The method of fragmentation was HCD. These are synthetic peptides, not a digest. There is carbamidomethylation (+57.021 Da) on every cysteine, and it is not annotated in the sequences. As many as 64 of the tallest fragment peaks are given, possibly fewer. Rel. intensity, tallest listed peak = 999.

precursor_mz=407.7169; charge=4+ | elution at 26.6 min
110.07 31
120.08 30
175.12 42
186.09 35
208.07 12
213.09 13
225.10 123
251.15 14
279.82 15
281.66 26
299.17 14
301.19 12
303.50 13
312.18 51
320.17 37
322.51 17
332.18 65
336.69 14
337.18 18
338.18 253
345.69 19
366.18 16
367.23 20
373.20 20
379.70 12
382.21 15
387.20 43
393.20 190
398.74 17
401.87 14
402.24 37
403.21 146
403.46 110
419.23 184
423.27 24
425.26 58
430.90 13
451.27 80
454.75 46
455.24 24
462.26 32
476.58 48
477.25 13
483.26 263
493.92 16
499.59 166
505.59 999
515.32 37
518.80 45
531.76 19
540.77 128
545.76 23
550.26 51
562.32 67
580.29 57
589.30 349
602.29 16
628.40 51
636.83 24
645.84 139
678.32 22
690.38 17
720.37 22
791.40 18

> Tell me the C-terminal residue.
Arginine, i.e. R.

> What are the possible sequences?
ISHLPDGAFQHLHR, probability 0.99

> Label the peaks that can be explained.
{"110.07": "Imm-H", "120.08": "Imm-F", "175.12": "y1", "213.09": "internal PD", "225.10": "internal SH", "251.15": "internal HL", "279.82": "y6 3+", "281.66": "y4 2+", "303.50": "y7 3+", "312.18": "y2", "320.17": "b3-H2O", "322.51": "y8 3+", "332.18": "b6 2+", "337.18": "y5-NH3 2+", "338.18": "b3", "345.69": "y5 2+", "387.20": "b8-H2O 2+", "393.20": "y10 3+", "401.87": "b11 3+", "403.21": "parent-H2O 4+", "403.46": "parent-NH3 4+", "419.23": "y6 2+", "423.27": "a4", "425.26": "y3", "430.90": "y11 3+", "451.27": "b4", "454.75": "y7 2+", "476.58": "y12 3+", "483.26": "y8 2+", "505.59": "y13 3+", "531.76": "y9-H2O 2+", "540.77": "y9 2+", "562.32": "y4", "580.29": "y10-H2O 2+", "589.30": "y10 2+", "602.29": "b11 2+", "636.83": "y11-H2O 2+", "645.84": "y11 2+", "690.38": "y5", "720.37": "b7", "791.40": "b8"}

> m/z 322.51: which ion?
Peak at m/z 322.51, assigned y8 3+: the last 8 residues (GAFQHLHR), charge 3+.

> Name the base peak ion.
The m/z 505.59 peak is y13 3+, meaning the last 13 residues (SHLPDGAFQHLHR), charge 3+.

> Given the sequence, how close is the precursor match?
Error in ppm: +0.4 (calculated m/z 407.7168).